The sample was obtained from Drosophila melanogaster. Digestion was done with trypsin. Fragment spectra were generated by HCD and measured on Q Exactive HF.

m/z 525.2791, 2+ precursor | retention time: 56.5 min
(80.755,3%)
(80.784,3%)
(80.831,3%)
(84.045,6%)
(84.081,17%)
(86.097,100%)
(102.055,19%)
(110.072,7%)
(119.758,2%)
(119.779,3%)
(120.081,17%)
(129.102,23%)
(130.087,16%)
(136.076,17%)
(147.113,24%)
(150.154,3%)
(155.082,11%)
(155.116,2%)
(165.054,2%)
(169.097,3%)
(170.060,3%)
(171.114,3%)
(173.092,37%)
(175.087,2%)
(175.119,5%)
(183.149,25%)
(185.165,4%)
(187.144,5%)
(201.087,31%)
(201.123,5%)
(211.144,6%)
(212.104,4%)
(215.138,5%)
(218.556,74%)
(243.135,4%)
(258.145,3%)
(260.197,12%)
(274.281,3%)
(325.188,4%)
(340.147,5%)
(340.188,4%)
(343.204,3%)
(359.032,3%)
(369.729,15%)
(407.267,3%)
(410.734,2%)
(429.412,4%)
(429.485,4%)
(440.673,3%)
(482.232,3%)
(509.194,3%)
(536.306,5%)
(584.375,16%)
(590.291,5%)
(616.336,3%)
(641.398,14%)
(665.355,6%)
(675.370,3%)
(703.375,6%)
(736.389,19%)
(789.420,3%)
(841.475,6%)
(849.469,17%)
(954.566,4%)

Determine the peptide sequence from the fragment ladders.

Precursor m/z = 525.2791, charge = 2+, neutral mass = 1048.544 Da.

From a start of water plus a proton (19.018), the y ions read from the C-terminal end:
y1 147.113: +128.095 = K
y2 260.197: +113.084 = L/I
y3 407.267: +147.070 = F
y4 536.306: +129.039 = E
y5 665.355: +129.049 = E
y6 736.389: +71.034 = A
y7 849.469: +113.080 = L/I
Last y -> MH+ (whole peptide): 200.08 = perhaps A + E (order unknown)

What the steps support is [200.08]LAEEFLK; they leave the rest open. Any L could be I.

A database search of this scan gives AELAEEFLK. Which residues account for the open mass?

AE accounts for the 200.08 gap (calc. 200.080).
Peptide mass: 1048.544 Da (calculated).

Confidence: 99%
Fragment matches: 84.045 imm(E-H2O) | 84.081 imm(K-NH3) | 86.097 imm(L/I) | 102.055 imm(E) | 120.081 imm(F) | 129.102 y1-H2O | 130.087 y1-NH3 | 147.113 y1 | 173.092 a2 | 201.087 b2 | 215.138 internal EL-CO | 243.135 internal EL | 260.197 y2 | 407.267 y3 | 536.306 y4 | 665.355 y5 | 736.389 y6 | 849.469 y7